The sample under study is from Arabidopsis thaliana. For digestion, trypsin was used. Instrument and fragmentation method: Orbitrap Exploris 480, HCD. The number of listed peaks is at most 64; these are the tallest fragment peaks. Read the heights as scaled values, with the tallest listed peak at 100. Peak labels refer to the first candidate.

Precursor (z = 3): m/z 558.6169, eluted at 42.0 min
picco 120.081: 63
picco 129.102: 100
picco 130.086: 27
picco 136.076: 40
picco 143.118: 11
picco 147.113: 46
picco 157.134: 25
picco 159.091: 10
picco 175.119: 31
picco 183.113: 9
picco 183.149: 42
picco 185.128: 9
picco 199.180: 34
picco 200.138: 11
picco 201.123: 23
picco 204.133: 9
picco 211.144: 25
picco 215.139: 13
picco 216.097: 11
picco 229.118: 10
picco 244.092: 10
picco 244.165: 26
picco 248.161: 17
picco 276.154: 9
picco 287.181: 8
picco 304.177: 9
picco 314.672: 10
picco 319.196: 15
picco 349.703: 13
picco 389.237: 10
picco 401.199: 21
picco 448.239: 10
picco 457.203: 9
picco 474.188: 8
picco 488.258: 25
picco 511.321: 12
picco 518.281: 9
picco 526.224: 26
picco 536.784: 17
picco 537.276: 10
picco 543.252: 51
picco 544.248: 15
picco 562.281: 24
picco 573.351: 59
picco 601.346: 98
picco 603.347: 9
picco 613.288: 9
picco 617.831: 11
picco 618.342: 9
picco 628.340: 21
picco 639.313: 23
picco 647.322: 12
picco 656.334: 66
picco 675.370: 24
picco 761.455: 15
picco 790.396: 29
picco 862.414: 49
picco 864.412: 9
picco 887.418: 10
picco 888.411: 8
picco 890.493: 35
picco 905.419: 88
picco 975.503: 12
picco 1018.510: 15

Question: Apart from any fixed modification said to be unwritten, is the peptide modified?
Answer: None to report.

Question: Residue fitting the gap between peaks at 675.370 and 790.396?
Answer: The difference is 115.026, which corresponds to aspartate (D), residue mass 115.027.

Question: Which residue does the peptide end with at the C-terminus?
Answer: Lysine (K)

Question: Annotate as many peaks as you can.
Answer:
y_1: 147.11
y_2: 248.16
y_3: 319.20
y_4: 448.24
y_5: 562.28
y_6: 675.37
y_7: 790.40
y_8: 905.42
y_9: 1018.51
b_2: 200.14
b_6: 543.25
b_7: 656.33
y_1-18: 129.10
y_1-17: 130.09
y_8-18: 887.42
b_2-17: 183.11
b_3-18^2: 120.08
b_6-17: 526.22
b_7-17: 639.31
a_7: 628.34

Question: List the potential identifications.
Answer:
1) AKGDGNILDDLNEATK - near certain

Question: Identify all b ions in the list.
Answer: b2, b6 and b7.

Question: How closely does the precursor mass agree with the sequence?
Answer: The m/z calculates to 558.6162, so the error is +1.2 ppm.

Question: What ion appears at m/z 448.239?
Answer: The peak at m/z 448.239 is the ion y_4, which here means the last 4 residues (EATK), charge 1+.

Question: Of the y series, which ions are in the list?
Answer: y1, y2, y3, y4, y5, y6, y7, y8 and y9.